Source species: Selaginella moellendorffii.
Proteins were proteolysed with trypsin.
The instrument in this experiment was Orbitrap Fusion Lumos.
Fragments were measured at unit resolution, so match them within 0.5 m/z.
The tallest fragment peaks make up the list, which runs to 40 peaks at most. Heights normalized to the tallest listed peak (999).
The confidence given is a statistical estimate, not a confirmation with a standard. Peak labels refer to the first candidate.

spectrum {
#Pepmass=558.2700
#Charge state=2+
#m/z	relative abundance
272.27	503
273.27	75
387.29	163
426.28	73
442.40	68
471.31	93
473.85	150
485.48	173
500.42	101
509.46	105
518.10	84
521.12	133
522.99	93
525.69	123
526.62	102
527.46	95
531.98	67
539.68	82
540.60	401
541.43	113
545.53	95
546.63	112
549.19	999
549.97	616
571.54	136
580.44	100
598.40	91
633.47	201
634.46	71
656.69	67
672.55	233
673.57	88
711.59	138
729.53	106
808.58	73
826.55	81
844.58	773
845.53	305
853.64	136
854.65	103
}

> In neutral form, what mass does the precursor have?
1114.525 Da; that is (m/z − 1.00728) times 2.

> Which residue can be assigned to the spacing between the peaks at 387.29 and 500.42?
A residue mass of 113.08, that of leucine or isoleucine (L/I), matches the observed gap of 113.13.

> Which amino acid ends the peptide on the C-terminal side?
R = arginine.

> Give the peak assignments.
y2 (272.27); y3 (387.29); b5-H2O (426.28); y4 (500.42); b6 (545.53); precursor-H2O²⁺ (549.19); y5 (571.54); b7-H2O (598.40); y6 (672.55); y6+i (673.57); b8-H2O (711.59); b8 (729.53); b9-H2O (826.55); b9 (844.58); b9+i (845.53)

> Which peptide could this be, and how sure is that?
EGEGATAIDPR
Match confidence: 99%
Other possibilities: none

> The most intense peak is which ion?
m/z 549.19 is due to precursor-H2O²⁺, that is, the whole peptide after loss of water.